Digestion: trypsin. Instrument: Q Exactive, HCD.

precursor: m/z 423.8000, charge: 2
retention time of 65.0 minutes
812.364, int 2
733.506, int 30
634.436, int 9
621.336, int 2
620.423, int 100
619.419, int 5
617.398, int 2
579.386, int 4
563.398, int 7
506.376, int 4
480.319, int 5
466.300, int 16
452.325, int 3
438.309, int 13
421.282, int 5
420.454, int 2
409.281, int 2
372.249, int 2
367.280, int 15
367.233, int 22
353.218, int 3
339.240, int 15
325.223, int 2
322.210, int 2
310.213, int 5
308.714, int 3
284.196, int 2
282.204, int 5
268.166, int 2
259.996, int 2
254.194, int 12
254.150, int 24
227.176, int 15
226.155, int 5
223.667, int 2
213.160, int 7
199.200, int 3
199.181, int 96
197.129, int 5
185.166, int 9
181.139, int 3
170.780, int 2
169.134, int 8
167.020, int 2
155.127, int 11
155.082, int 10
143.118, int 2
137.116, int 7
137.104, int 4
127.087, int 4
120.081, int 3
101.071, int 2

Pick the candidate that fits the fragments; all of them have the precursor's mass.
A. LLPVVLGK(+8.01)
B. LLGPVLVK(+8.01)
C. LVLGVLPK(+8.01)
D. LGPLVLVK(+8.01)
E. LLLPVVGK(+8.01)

Final answer: B, LLGPVLVK(+8.01). How many b and y ions does each candidate match? 4 for A, 10 for B, 4 for C, 6 for D and 4 for E.

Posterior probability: 0.99
Fragment ions: int(GP-CO) at 127.087; y1-H2O at 137.116; int(GP) at 155.082; y1 at 155.127; int(PV-CO) at 169.134; int(VL-CO) at 185.166; int(PV) at 197.129; a2 at 199.181; int(VL) at 213.160; b2 at 227.176; int(GPV) at 254.150; y2 at 254.194; int(LGP) at 268.166; y5(2+) at 282.204; b3 at 284.196; int(PVL) at 310.213; int(LGPV) at 367.233; y3 at 367.280; int(PVLV) at 409.281; a5 at 452.325; b5 at 480.319; y5 at 563.398; y6 at 620.423; y7 at 733.506